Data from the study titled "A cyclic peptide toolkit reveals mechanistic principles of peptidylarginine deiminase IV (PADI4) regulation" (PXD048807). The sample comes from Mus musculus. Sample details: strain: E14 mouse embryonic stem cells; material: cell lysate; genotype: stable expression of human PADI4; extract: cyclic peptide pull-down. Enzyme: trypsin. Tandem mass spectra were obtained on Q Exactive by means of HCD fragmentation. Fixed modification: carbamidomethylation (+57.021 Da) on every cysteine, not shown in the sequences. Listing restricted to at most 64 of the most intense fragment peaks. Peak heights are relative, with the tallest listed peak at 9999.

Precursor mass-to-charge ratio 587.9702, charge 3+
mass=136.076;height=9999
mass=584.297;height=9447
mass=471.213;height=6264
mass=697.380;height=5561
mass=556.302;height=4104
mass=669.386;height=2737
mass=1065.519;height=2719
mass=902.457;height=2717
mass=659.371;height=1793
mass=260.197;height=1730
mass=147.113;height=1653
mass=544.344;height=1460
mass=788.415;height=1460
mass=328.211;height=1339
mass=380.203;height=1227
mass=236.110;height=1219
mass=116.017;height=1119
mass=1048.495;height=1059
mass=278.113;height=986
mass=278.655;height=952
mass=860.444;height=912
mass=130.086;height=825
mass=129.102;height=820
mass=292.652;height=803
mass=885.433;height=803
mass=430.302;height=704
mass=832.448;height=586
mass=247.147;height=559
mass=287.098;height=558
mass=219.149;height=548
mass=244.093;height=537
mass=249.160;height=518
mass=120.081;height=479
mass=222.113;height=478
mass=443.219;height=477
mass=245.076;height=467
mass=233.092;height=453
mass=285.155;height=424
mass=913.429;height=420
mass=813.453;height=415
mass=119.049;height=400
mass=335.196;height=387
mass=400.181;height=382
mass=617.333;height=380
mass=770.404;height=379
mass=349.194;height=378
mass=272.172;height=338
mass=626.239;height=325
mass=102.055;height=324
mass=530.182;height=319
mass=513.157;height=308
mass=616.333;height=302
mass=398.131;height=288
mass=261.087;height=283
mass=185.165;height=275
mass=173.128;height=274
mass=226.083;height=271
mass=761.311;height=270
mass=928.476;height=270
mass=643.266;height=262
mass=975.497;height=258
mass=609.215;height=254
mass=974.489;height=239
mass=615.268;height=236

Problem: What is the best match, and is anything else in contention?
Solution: RGPCIIYNEDNGIIK (99%)

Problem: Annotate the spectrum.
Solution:
147.113 → y1
260.197 → y2
430.302 → y4
544.344 → y5
659.371 → y6
788.415 → y7
902.457 → y8
1065.519 → y9
471.213 → b4
236.110 → b4^2
584.297 → b5
292.652 → b5^2
697.380 → b6
349.194 → b6^2
860.444 → b7
974.489 → b8
129.102 → y1-18
130.086 → y1-17
770.404 → y7-18
885.433 → y8-17
443.219 → y8-17^2
1048.495 → y9-17
556.302 → a5
669.386 → a6
832.448 → a7
226.083 → int. NE-18
244.093 → int. NE
245.076 → int. ED
278.113 → int. YN
285.155 → int. NGI
287.098 → int. DNG
400.181 → int. DNGI
102.055 → immonium E
136.076 → immonium Y
975.497 → b8 M+1

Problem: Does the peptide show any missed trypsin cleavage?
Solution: 1, on the C-terminal side of R1.